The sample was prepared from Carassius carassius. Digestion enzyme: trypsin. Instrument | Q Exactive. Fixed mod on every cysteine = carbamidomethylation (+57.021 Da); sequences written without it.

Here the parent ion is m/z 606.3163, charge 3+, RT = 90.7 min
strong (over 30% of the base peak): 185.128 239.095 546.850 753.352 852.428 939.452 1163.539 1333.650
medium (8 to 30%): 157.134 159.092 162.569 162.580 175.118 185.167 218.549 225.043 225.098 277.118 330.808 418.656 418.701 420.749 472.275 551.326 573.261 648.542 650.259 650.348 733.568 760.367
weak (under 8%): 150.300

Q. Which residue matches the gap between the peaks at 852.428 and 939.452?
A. The gap equals 87.024 and corresponds to serine (S), which has a residue mass of 87.032.

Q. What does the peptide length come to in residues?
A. 16 residues.

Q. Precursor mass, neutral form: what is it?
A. 1815.927 Da, i.e. (m/z − 1.00728) × 3.

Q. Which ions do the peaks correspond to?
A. 157.134 is a2+ | 159.092 is W immonium | 175.118 is y1+ | 185.128 is b2+ | 225.098 is SH internal | 573.261 is y5-NH3+ | 753.352 is y6+ | 760.367 is y13++ | 852.428 is y7+ | 939.452 is y8+ | 1163.539 is y10+ | 1333.650 is y12+

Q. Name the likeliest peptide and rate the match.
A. LALWAVSHSVYSDNVR
Posterior probability: 99%
Close rivals: none

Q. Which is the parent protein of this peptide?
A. AMP deaminase (LOC113064660, A0A6P6M3U3, Carassius auratus), residues 500 to 515; the same sequence is also encoded elsewhere (other genes: 2).

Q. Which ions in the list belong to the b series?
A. b2.

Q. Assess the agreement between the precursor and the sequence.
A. From the calculated m/z, 606.3162, an error of +0.2 ppm follows.

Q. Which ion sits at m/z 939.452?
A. m/z 939.452 is labelled y8+, which refers to the last 8 residues (SVYSDNVR), charge 1+.